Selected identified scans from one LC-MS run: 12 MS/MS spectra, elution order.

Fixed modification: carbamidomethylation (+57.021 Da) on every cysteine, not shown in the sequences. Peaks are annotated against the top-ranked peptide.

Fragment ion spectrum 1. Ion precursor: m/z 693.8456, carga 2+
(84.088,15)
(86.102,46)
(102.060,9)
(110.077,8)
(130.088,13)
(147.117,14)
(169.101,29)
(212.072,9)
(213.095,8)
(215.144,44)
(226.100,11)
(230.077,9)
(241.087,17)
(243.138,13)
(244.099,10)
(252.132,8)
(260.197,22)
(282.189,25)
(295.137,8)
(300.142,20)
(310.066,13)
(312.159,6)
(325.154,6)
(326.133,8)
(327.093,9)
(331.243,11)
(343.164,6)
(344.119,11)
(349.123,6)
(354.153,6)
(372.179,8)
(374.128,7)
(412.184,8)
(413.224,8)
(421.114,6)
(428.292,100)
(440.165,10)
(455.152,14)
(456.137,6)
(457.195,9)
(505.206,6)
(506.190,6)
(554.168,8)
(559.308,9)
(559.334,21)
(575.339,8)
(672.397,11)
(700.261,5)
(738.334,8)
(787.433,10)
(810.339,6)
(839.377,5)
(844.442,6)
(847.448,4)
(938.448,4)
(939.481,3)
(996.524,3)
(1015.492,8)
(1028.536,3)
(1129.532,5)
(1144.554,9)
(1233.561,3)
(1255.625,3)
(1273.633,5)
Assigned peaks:
147.117 y1+ +K
260.197 y2+ +I
331.243 y3+ +A
428.292 y4+ +P
559.334 y5+ +M
672.397 y6+ +L
787.433 y7+ +D
1015.492 y9+ +NN
1144.554 y10+ +E
1273.633 y11+ +E
243.138 b2+ +IE
372.179 b3+ +E
130.088 y1-NH3+
1255.625 y11-H2O+
354.153 b3-H2O+
810.339 b7-H2O+
215.144 a2+
169.101 int. PA
230.077 int. ND
244.099 int. EN
282.189 int. PAI
300.142 int. MPA
343.164 int. NDL
344.119 int. NND
413.224 int. LMPA
Rank 1: IEENNDLMPAIK
Probability correct: 0.99
Close rivals: none
Mods: none | Calculated mass: 1385.6861 Da | Precursor mass error: -6.8 ppm | Observed mass: 1385.677 Da | Order not shown by the fragments: none

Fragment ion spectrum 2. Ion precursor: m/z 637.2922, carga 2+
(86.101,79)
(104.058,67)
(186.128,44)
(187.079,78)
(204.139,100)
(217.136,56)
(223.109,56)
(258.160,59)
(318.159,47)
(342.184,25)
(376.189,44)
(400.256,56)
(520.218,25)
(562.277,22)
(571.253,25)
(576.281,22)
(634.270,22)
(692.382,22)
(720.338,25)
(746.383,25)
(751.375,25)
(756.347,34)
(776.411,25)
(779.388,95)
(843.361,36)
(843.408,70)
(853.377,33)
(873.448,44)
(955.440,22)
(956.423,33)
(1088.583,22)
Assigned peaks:
204.139 y2+ +GK
756.347 y6+
843.408 y7+ +S
186.128 y2-H2O+
400.256 y4-CH4SO+
576.281 y5-NH3+
779.388 y7-CH4SO+
Rank 1: EGMLSYEM[Oxidation]LGK
Probability correct: 0.90
Close rivals: none
Mods: oxidation on M8 | Calculated mass: 1272.5730 Da | Precursor mass error: -2.5 ppm | Observed mass: 1272.570 Da | Order not shown by the fragments: E1-L4, Y6-L9, G10-K11

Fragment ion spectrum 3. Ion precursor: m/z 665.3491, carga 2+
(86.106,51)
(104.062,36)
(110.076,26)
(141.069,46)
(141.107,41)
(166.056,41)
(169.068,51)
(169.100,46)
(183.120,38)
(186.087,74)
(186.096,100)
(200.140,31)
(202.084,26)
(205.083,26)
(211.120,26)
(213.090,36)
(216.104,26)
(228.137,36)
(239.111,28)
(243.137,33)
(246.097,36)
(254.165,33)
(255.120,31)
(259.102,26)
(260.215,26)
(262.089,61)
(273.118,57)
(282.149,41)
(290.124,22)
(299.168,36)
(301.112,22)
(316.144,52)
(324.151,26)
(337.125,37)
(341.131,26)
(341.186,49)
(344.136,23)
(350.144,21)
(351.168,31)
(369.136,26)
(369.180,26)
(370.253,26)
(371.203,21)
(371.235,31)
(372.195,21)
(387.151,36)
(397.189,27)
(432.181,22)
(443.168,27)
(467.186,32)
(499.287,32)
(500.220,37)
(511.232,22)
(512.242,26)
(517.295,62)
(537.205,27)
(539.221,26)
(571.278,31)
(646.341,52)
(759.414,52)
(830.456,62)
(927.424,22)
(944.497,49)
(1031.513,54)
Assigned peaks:
517.295 y4+
646.341 y5+ +E
759.414 y6+ +L
830.456 y7+ +A
944.497 y8+ +N
1031.513 y9+ +S
186.087 b2+ +AN
299.168 b3+ +L
571.278 b6+ +SNA
371.235 y3-NH3+
499.287 y4-H2O+
371.203 y6-H2O++
282.149 b3-NH3+
369.180 b4-NH3+
273.118 int. SNA
369.136 int. EEQ-H2O
387.151 int. EEQ
Rank 1: ANLSNALEEQLK
Probability correct: 0.99
Close rivals: none
Mods: none | Calculated mass: 1328.6936 Da | Precursor mass error: -7.5 ppm | Observed mass: 1328.684 Da | Order not shown by the fragments: A1-N2, E9-K12

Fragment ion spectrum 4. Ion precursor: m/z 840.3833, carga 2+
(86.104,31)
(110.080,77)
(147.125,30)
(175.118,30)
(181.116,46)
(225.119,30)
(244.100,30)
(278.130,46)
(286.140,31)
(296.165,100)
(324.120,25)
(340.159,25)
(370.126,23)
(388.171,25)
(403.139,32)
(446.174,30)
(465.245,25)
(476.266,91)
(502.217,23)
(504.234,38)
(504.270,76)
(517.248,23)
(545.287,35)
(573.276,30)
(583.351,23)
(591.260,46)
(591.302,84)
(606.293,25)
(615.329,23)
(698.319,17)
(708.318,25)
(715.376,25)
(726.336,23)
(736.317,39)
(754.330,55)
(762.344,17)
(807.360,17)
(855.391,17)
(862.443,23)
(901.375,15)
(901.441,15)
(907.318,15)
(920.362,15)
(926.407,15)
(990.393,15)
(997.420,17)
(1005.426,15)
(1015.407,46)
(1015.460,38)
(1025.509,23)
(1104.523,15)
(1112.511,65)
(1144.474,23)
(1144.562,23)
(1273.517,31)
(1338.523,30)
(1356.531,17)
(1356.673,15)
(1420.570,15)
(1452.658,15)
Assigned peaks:
926.407 y7+
225.119 b2+ +[Gln->pyro-Glu]-QI
296.165 b3+ +A
504.270 b5+ +AH
591.302 b6+ +S
754.330 b7+ +Y
901.441 b8+ +F
1015.460 b9+ +N
1144.474 b10+ +E
1273.517 b11+ +E
1420.570 b12+ +M[Oxidation]
762.344 y6-NH3+
1112.511 y9-CH4SO+
573.276 b6-H2O+
736.317 b7-H2O+
997.420 b9-H2O+
Rank 1: [Gln->pyro-Glu]-QIAAHSYFNEEM[Oxidation]IK
Probability correct: 0.99
Close rivals: none
Mods: cyclisation to pyroglutamate on the N-terminus and oxidation on M12 | Calculated mass: 1678.7661 Da | Precursor mass error: -8.4 ppm | Observed mass: 1678.752 Da | Order not shown by the fragments: Q1-I2, A4-H5, I13-K14

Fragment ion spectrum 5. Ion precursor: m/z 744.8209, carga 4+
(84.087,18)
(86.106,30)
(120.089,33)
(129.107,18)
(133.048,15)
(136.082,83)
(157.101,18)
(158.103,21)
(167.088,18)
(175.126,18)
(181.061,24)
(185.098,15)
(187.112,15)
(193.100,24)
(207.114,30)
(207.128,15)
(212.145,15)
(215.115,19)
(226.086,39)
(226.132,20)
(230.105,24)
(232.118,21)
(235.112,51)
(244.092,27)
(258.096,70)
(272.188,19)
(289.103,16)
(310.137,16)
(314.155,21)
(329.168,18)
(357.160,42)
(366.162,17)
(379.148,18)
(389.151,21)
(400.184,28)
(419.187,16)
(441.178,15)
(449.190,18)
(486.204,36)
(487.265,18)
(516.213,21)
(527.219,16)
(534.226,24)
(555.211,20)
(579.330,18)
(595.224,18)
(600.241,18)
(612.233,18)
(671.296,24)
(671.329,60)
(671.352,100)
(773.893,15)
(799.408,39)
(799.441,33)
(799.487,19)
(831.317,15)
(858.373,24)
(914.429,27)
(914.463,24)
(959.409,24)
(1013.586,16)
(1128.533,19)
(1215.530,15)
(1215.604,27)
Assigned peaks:
487.265 y4+
671.352 y6+ +PS
799.441 y7+ +K
914.463 y8+ +D
1128.533 y10+ +DV
1215.604 y11+ +S
773.893 y14++ +PSF
244.092 b2+ +EN
226.086 b2-H2O+
389.151 b3-H2O+
486.204 b4-H2O+
357.160 int. PCV
400.184 int. PSSQ
419.187 int. PSFS
534.226 int. PSFSD
600.241 int. PCVEGG
Rank 1: ENYPCVEGGYCTPSFSDVDKPSSQPR
Probability correct: 0.90
Close rivals: none
Mods: only the fixed ones | Calculated mass: 2975.2702 Da | Precursor mass error: -5.3 ppm | Observed mass: 2975.254 Da | Order not shown by the fragments: E1-N2, Y3-T12, P13-F15, D17-V18, P21-S22, S23-R26

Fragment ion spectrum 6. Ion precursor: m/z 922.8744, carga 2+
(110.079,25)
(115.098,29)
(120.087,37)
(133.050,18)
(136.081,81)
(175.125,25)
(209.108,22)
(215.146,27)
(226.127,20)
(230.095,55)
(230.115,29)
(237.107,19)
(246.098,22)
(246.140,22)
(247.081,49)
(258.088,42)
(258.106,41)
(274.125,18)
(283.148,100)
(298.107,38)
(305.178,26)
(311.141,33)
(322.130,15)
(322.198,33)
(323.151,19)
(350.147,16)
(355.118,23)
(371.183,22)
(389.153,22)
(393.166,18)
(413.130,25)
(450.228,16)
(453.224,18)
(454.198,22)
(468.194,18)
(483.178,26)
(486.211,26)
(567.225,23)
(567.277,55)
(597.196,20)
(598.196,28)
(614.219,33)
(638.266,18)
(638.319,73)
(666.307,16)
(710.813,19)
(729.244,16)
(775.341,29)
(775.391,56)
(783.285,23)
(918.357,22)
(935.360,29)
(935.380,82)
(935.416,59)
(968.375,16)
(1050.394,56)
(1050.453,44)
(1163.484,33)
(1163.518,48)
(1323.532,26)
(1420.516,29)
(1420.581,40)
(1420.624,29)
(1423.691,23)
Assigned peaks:
175.125 y1+ +R
322.198 y2+ +F
453.224 y3+ +M
567.277 y4+ +N
638.319 y5+ +A
775.391 y6+ +H
935.380 y7+ +C
468.194 y7++
1050.453 y8+ +D
1163.518 y9+ +I
1323.532 y10+ +C
1420.581 y11+ +P
710.813 y11++
311.141 b2+ +YF
918.357 y7-NH3+
136.081 a1+
283.148 a2+
323.151 int. HAN
371.183 int. PCI
389.153 int. CID
393.166 int. NMF
413.130 int. DCH
454.198 int. HANM
483.178 int. CHAN
486.211 int. PCID
Rank 1: YFNPCIDCHANMFR
Probability correct: 0.99
Close rivals: none
Mods: only the fixed ones | Calculated mass: 1843.7593 Da | Precursor mass error: -13.6 ppm | Observed mass: 1843.734 Da | Order not shown by the fragments: Y1-F2

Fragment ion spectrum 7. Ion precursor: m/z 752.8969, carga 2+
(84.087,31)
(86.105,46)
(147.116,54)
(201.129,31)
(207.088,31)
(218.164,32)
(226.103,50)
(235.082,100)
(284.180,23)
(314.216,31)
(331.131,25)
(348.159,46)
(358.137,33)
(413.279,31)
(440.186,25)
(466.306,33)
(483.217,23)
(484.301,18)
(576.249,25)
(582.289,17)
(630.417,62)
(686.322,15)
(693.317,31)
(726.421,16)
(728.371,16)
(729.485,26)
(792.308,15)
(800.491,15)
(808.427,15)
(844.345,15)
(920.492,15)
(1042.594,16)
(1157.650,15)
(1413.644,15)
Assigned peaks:
147.116 y1+ +K
630.417 y6+
729.485 y7+ +V
1157.650 y11+
348.159 b3+ +M[Oxidation]SL
413.279 y4-NH3+
358.137 int. DNQ
Rank 1: M[Oxidation]SLDNQAVSILVAK
Probability correct: 0.90
Close rivals: none
Mods: oxidation on M1 | Calculated mass: 1503.7967 Da | Precursor mass error: -11.6 ppm | Observed mass: 1503.779 Da | Order not shown by the fragments: M1-L3, D4-A7, S9-A13

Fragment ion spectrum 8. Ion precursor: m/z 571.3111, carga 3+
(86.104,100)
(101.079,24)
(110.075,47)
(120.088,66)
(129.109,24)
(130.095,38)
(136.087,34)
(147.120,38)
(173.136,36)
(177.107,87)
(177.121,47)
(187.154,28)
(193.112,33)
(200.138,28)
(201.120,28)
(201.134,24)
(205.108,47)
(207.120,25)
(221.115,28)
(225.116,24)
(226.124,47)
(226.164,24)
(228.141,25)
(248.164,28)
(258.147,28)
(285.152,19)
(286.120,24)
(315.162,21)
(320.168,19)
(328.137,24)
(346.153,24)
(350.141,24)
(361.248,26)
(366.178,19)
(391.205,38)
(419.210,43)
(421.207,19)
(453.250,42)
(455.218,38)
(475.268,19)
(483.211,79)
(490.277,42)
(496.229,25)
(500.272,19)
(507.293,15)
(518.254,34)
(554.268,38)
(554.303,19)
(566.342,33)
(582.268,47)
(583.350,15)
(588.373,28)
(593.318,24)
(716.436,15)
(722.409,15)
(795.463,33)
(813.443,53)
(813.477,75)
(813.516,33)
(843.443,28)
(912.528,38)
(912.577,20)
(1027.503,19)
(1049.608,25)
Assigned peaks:
248.164 y2+ +TK
361.248 y3+ +L
588.373 y5+ +LN
716.436 y6+ +Q
813.477 y7+ +P
912.528 y8+ +V
1049.608 y9+ +H
795.463 y7-H2O+
554.268 b10-NH3++
177.107 a2+
Rank 1: GFLPTM[Oxidation]HVPQLNLTK
Probability correct: 0.99
Close rivals: none
Mods: oxidation on M6 | Calculated mass: 1710.9127 Da | Precursor mass error: -0.7 ppm | Observed mass: 1710.911 Da | Order not shown by the fragments: G1-M6, L11-N12, T14-K15

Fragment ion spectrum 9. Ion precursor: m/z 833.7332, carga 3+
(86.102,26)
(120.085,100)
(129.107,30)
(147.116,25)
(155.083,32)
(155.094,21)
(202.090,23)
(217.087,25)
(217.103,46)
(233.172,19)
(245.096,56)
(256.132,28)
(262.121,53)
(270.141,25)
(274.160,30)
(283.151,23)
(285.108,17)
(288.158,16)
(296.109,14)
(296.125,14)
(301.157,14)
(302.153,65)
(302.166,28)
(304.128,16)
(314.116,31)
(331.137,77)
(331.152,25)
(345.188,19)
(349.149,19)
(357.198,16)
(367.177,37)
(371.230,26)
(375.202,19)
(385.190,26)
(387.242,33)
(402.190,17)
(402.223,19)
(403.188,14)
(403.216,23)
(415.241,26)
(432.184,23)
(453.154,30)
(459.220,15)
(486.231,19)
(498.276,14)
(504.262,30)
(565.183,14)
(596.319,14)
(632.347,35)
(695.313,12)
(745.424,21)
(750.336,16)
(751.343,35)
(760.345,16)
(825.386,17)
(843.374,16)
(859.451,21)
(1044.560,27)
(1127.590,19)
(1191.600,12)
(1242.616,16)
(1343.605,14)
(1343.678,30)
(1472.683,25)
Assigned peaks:
147.116 y1+ +K
504.262 y4+ +DEL
632.347 y5+ +K
745.424 y6+ +L
859.451 y7+ +N
1044.560 y9+ +NA
1191.600 y10+ +M[Oxidation]
596.319 y10++
825.386 y14++
262.121 b2+ +FN
349.149 b3+ +S
371.230 y3-H2O+
1127.590 y10-CH4SO+
1242.616 y11-CH4SO+
1343.678 y12-CH4SO+
695.313 y12-H2O++
760.345 y13-NH3++
245.096 b2-NH3+
331.137 b3-H2O+
120.085 a1+
256.132 int. TPG
270.141 int. SVT-H2O
288.158 int. SVT
302.153 int. PGF
402.190 int. NSVT
403.188 int. TPGF
Rank 1: FNSVTPGFIETDM[Oxidation]NANLKDELK
Probability correct: 0.90
Close rivals: none
Mods: oxidation on M13 | Calculated mass: 2498.1999 Da | Precursor mass error: -8.8 ppm | Observed mass: 2498.178 Da | Order not shown by the fragments: F1-N2, V4-F8, I9-D12, N14-A15, D19-L21

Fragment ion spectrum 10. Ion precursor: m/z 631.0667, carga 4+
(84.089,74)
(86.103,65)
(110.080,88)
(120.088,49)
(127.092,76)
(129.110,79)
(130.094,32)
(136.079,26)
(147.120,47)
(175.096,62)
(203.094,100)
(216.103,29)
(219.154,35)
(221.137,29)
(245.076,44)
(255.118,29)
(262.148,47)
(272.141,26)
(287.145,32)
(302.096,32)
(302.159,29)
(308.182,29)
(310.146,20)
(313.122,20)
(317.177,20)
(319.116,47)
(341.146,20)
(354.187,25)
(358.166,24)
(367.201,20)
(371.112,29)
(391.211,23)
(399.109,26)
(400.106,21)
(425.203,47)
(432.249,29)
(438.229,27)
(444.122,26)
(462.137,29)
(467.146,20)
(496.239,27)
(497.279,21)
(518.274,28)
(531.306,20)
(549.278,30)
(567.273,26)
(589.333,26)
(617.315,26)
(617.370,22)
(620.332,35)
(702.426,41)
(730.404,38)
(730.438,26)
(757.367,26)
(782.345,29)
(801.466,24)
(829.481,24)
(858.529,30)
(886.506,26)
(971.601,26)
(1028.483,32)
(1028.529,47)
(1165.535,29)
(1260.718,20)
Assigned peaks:
147.120 y1+ +K
549.278 y4+ +CEL
620.332 y5+ +A
757.367 y6+ +H
1028.529 y9+ +GIT
1165.535 y10+ +H
203.094 b2+ +AM
302.159 b3+ +V
801.466 y14-H2O++
497.279 b5-H2O+
175.096 a2+
Rank 1: AMVVNGGGTDEIVLHGITHACELK
Probability correct: 0.90
Close rivals: none
Mods: only the fixed ones | Calculated mass: 2520.2465 Da | Precursor mass error: -3.5 ppm | Observed mass: 2520.238 Da | Order not shown by the fragments: A1-M2, V4-L14, G16-T18, C21-L23

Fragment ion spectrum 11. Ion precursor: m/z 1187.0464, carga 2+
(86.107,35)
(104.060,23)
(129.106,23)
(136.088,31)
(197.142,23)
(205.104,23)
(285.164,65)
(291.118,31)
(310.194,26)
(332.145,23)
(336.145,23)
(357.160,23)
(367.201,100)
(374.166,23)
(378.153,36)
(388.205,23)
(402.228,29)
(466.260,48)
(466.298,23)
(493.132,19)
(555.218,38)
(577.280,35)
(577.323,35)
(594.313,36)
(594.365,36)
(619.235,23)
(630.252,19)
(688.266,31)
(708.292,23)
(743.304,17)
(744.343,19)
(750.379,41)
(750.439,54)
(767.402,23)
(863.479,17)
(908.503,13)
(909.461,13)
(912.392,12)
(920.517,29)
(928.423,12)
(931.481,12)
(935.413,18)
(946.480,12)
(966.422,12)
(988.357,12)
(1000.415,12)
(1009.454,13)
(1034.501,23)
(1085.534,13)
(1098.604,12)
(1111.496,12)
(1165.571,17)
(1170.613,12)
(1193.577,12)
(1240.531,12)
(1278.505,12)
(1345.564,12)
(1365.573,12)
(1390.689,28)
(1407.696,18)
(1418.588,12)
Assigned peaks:
367.201 y3+ +GYK
466.260 y4+ +V
594.313 y5+ +Q
750.439 y7+ +GV
863.479 y8+ +I
920.517 y9+ +G
1165.571 y11+ +MN
1407.696 y14+ +NGA
205.104 b2+ +FG
336.145 b3+ +M
966.422 b9+
577.280 y5-NH3+
1390.689 y14-NH3+
Rank 1: FGMISSQTNNGAMNGIGVQVGYK
Probability correct: 0.90
Close rivals: none
Mods: none | Calculated mass: 2372.1253 Da | Precursor mass error: -19.8 ppm | Observed mass: 2372.078 Da | Order not shown by the fragments: F1-G2, I4-N9, N10-A12, M13-N14, G17-V18, G21-K23

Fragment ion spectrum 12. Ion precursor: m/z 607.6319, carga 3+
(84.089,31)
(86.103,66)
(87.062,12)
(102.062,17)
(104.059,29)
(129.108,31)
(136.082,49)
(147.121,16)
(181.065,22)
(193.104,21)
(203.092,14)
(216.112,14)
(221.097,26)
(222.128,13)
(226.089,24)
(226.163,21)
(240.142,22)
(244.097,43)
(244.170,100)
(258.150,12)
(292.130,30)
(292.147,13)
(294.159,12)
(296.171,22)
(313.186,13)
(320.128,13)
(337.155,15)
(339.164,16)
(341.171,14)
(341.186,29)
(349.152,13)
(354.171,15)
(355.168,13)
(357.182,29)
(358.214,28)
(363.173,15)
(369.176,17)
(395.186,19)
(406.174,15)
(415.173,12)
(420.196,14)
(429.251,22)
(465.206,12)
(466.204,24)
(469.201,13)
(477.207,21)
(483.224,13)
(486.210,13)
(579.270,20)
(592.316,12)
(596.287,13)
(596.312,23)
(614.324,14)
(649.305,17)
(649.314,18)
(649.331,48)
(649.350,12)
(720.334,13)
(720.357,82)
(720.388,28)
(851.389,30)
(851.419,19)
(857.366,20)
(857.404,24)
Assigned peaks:
244.170 y2+ +PK
358.214 y3+ +N
429.251 y4+ +A
592.316 y5+ +Y
649.331 y6+ +G
720.388 y7+ +A
851.419 y8+ +M
258.150 b2+ +EK
614.324 b5+ +NEI
857.404 b7+ +EN
341.186 y3-NH3+
240.142 b2-H2O+
355.168 b3-NH3+
483.224 b4-H2O+
596.312 b5-H2O+
363.173 b6-H2O++
420.196 b7-H2O++
292.130 int. AGY
349.152 int. YAN
357.182 int. NEI
406.174 int. GYAN
Rank 1: EKNEIENLMAGYANPK
Probability correct: 0.99
Close rivals: none
Mods: none | Calculated mass: 1819.8774 Da | Precursor mass error: -2.0 ppm | Observed mass: 1819.874 Da | Order not shown by the fragments: E1-K2, N3-I5, E6-N7, P15-K16

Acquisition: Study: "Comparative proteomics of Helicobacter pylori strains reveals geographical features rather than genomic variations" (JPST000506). Sample conditions: organism: Helicobacter pylori. Protein digestion was performed with trypsin.